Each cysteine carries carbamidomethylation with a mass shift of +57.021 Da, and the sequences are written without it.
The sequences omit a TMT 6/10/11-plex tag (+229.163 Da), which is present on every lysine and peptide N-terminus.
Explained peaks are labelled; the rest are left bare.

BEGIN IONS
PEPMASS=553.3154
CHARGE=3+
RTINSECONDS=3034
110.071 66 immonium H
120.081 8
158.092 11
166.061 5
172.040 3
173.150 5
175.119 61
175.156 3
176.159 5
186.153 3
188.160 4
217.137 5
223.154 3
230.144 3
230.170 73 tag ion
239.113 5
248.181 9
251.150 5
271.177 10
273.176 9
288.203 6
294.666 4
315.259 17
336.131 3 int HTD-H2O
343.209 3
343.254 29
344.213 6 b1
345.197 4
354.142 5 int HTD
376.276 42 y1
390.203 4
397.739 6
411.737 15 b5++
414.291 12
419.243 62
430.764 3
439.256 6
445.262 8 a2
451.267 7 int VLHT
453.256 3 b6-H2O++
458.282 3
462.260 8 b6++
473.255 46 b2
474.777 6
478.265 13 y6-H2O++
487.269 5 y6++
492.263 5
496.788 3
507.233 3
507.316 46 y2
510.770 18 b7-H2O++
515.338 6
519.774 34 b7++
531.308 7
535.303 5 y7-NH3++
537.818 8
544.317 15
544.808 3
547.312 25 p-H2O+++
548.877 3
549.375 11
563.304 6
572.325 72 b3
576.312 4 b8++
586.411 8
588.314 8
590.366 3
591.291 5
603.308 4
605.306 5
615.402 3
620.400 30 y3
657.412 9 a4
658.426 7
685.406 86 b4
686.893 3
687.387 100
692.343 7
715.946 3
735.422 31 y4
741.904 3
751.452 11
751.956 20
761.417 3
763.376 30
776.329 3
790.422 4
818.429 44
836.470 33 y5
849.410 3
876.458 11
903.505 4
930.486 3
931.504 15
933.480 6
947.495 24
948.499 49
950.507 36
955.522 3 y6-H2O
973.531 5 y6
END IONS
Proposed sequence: NEVLHTDIMK
Assignment confidence: secure, 99%
Modifications: only the fixed ones
Chemical formula: C67[13C]8H126N16[15N]2O21S
Theoretical neutral mass: 1656.9275 Da
Intensity explained: 46%
Bond coverage: 9 of 9
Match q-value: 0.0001
Measured neutral mass: 1656.924 Da
Residues whose order the peaks leave open: none

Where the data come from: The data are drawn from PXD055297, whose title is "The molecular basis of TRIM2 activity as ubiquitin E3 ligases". Species in the dataset: Homo sapiens and Mus musculus. The study identifies ubiquitination substrates of the E3 ligase TRIM2 with ubiquitin-specific proximity labelling and TMT proteomics in transfected HEK293-T cells, maps TMEM106B ubiquitination sites and interactors, and profiles the full proteome of wild type versus TRIM2/TRIM3 double knockout mouse stem cell-derived neurons. Experimental condition: method: TMT isobaric labelling, high pH reversed-phase fractionation, nanoLC-MS/MS DDA; fraction: fraction 11. Protein cleavage by trypsin. Fragmentation used: HCD.